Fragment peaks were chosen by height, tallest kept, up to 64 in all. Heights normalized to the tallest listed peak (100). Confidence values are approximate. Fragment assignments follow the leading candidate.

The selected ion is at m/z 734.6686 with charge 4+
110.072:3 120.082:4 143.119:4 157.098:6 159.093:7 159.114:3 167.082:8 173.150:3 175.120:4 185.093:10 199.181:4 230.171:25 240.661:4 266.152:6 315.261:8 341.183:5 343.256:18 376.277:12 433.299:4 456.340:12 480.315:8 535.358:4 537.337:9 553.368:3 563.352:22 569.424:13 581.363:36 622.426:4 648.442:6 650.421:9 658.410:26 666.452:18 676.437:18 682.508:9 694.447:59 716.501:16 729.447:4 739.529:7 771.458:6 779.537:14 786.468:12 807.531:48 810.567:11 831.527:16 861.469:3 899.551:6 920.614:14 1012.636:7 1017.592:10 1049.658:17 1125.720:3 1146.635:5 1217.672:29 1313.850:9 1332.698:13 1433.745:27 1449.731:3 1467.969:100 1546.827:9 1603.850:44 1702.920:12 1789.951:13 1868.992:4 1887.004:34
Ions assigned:
y1 376.28
y4 716.50
y5 831.53
y7 1017.59
y8 1146.64
y9 1217.67
y10 1332.70
y11 1433.75
y12 1546.83
y13 1603.85
y14 1702.92
y15 1789.95
y16 1887.00
b1 343.26
b2 480.32
b2^2 240.66
b3 581.36
b4 694.45
b5 807.53
b6 920.61
b7 1049.66
y16-H2O 1868.99
b3-H2O 563.35
b4-H2O 676.44
a1 315.26
a3 553.37
a4 666.45
a5 779.54
internal VG 157.10
internal PS-H2O 167.08
internal PS 185.09
internal PSVG 341.18
immonium H 110.07
intact tag 230.17
Shortlist: {"[TMT6plex]-IHTLIIEPSVGLTDAEADDIARK[TMT6plex]": 0.99}
Modifications: a TMT 6/10/11-plex tag on the N-terminus and a TMT 6/10/11-plex tag on K23
Calculated monoisotopic mass: 2934.6432 Da
Error: +0.7 ppm
Share of listed intensity explained: 66%
Cleavages seen: 19 of 22
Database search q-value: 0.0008
Organism: Cupriavidus necator
Measured neutral mass: 2934.645 Da

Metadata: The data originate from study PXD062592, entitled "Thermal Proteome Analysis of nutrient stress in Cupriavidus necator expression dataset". Sample species: Cupriavidus necator H16. Sample details: strain: H16; material: cells. Digested with trypsin. The mass spectrometer was Q Exactive. Fragments with a clear isotope pattern were recalculated as singly charged ions.